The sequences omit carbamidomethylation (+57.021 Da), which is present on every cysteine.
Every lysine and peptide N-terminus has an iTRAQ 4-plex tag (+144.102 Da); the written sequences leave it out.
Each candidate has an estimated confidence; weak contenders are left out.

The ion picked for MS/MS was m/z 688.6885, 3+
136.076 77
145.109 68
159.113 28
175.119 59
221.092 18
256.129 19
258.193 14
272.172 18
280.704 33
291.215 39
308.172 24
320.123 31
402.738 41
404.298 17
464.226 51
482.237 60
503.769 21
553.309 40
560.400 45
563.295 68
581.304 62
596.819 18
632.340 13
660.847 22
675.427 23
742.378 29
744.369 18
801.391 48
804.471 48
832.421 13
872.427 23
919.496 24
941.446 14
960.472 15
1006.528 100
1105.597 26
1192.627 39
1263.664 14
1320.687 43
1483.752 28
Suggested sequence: YSSVYGASVSDEDLKR
Probability: 0.99
Chemical formula: C84[13C]6H142N22[15N]2O31; Calculated monoisotopic mass: 2063.0415 Da; Precursor mass error: +1.1 ppm; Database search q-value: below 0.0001; From protein: MICOS complex subunit Mic19 (Chchd3, Q9CRB9); Residues: 49-64; Precursor neutral mass: 2063.044 Da; Order not shown by the fragments: L14-K15
Fragment ions: y1 = 175.119; y3 = 560.400; y3^2 = 280.704; y4 = 675.427; y5 = 804.471; y5^2 = 402.738; y6 = 919.496; y7 = 1006.528; y7^2 = 503.769; y8 = 1105.597; y9 = 1192.627; y9^2 = 596.819; y10 = 1263.664; y10^2 = 632.340; y11 = 1320.687; y11^2 = 660.847; y12 = 1483.752; y12^2 = 742.378; b1 = 308.172; b3 = 482.237; b4 = 581.304; b5 = 744.369; b6 = 801.391; b7 = 872.427; b3-H2O = 464.226; b4-H2O = 563.295; b8-H2O = 941.446; a4 = 553.309; internal YG = 221.092; imm Y = 136.076; intact tag = 145.109

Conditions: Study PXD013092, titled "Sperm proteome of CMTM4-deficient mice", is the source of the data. Sample origin: Mus musculus. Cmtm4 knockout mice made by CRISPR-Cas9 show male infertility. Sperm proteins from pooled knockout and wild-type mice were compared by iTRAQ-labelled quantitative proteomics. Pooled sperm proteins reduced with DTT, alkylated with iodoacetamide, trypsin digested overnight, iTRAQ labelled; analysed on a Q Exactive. Recorded for this sample: material: sperm; itraq mix: Cmtm4 knockout and wild type. Enzyme used for proteolysis: trypsin. Instrument used: Q Exactive.